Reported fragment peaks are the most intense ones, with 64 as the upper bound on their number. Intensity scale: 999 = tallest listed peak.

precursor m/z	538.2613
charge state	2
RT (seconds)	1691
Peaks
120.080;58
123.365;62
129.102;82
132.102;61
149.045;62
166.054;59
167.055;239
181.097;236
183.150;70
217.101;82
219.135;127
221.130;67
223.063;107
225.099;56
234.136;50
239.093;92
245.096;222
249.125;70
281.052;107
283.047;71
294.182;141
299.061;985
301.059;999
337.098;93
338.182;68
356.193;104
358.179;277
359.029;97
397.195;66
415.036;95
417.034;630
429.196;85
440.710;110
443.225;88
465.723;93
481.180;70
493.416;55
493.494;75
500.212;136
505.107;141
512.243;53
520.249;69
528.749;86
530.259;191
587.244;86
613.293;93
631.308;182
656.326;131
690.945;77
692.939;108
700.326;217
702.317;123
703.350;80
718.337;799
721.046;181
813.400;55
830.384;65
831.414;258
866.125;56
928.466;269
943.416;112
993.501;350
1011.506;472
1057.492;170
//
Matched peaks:
mz,ion
132.102,y1
181.097,b2-CH4SO
217.101,a2
219.135,y2
245.096,b2
294.182,b3-CH4SO
338.182,y3-H2O
356.193,y3
358.179,b3
429.196,b8++
443.225,y4
512.243,y5-H2O
530.259,y5
613.293,y6-H2O
631.308,y6
656.326,b7-CH4SO
700.326,y7-H2O
702.317,b7-H2O
718.337,y7
813.400,y8-H2O
831.414,y8
928.466,y9
Likeliest peptide: M(ox)PLSTSSHSL (0.99)
Modified residues: oxidation on M1
Formula: C44H74N12O17S
Monoisotopic mass: 1074.5016 Da
Intensity explained: 36%
Species: Homo sapiens
Observed mass: 1074.508 Da
Residues the ladder does not order: none

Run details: The sample is from Homo sapiens. A protease was not used on the sample before the peptides were measured. The instrument used was Q Exactive.